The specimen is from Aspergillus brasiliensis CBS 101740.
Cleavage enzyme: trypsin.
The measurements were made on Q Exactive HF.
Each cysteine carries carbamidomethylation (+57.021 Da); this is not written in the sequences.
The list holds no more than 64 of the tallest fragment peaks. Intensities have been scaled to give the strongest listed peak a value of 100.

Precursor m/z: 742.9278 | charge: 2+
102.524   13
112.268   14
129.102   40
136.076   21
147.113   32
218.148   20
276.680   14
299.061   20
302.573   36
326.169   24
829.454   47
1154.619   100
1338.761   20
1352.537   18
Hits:
- RPGLYLEPLDLAK: 0.90
Formula: C69H113N17O19
Intensity explained: 68%
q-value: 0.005
Source protein: Pyruvate carboxylase (ASPBRDRAFT_127560, A0A1L9UI34)
Location: 989-1001
Species: Aspergillus brasiliensis
Measured neutral mass: 1483.841 Da
Order taken from the database: R1-E7, P8-D10
Annotated peaks: {"y1": 147.113, "y2": 218.148, "b7": 829.454, "b10": 1154.619, "y1-H2O": 129.102, "internal PLD": 326.169, "imm(Y)": 136.076}